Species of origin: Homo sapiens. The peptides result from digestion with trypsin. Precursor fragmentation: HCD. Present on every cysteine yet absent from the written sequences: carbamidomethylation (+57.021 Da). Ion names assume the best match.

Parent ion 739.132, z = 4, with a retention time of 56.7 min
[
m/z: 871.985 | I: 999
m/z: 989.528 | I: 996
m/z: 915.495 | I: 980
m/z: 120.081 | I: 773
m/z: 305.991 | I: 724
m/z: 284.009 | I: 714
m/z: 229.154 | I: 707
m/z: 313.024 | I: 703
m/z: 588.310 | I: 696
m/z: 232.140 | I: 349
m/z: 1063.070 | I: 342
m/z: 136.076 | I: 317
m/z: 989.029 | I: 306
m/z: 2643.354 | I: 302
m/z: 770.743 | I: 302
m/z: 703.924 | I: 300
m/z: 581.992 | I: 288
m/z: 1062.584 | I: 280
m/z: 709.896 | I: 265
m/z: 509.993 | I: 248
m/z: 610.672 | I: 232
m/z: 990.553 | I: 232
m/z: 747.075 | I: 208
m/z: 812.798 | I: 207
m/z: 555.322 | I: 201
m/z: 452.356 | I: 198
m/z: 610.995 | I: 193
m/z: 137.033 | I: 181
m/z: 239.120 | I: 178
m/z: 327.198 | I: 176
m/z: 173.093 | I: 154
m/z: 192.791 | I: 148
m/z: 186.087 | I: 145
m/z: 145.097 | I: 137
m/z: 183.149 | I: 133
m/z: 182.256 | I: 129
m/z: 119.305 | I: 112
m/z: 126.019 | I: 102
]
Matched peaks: [(232.140, "y2+"), (588.310, "y6+"), (709.896, "y13++"), (871.985, "y16++"), (915.495, "y17++"), (610.672, "y17+++"), (989.029, "y18++"), (173.093, "b2+"), (145.097, "a2+"), (120.081, "immonium F"), (989.528, "y18++ isotope")]
Possible sequences:
- ATENDIANFFSPLNPIRVHIDIGADGR picked at isotope +1: 0.90
Formula: C130H202N38O41 | Monoisotopic mass: 2951.4890 Da | Intensity explained: 43% | Backbone bonds with an ion: 7 of 26 | Protein: Heterogeneous nuclear ribonucleoprotein H3 (HNRNPH3, P31942) | Position in protein: 206-232 | Taxon: Homo sapiens | Precursor neutral mass: 2952.499 Da (M+1 peak) | Order taken from the database: A1-T2, E3-F9, P12-N14, P15-D21, I22-D25, G26-R27